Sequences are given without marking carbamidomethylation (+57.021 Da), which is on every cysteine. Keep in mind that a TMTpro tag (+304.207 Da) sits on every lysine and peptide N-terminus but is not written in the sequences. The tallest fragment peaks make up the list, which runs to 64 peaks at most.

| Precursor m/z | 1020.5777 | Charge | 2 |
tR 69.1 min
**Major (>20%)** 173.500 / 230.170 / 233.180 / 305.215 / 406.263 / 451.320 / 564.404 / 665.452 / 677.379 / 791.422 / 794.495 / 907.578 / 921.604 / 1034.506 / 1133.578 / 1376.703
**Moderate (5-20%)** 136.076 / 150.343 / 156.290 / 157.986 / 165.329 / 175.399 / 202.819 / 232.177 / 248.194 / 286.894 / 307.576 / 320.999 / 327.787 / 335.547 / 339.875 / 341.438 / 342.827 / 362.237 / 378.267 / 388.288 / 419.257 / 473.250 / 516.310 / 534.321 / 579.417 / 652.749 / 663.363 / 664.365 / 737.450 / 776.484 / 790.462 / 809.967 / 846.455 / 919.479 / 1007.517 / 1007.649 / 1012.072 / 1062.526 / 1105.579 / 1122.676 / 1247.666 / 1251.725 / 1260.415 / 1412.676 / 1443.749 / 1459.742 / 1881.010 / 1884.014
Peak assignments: 451.320 -> y1; 564.404 -> y2; 665.452 -> y3; 794.495 -> y4; 907.578 -> y5; 406.263 -> b1; 534.321 -> b2; 663.363 -> b3; 791.422 -> b4; 919.479 -> b5; 1034.506 -> b6; 1133.578 -> b7; 776.484 -> y4-H2O; 516.310 -> b2-H2O; 378.267 -> a1; 1105.579 -> a7; 1012.072 -> precursor-NH3²⁺; 305.215 -> tag ion
Top candidate: TQEQQDVLETLK
Confidence in the match: near certain, 99%
PTMs: only the fixed ones
Cleavages seen: 11 of 11
Protein match: Huntingtin interacting protein 1 (Hip1, A0ABK0LGQ7)
Position in protein: 539-550
Organism: Rattus norvegicus
Precursor neutral mass: 2039.141 Da
Order not shown by the fragments: none

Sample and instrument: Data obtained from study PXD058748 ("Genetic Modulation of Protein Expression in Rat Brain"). The sample originates from Rattus norvegicus. Experimental condition: material: whole brain. The protease used was trypsin. The spectra come from Orbitrap Fusion, and fragmentation was by HCD.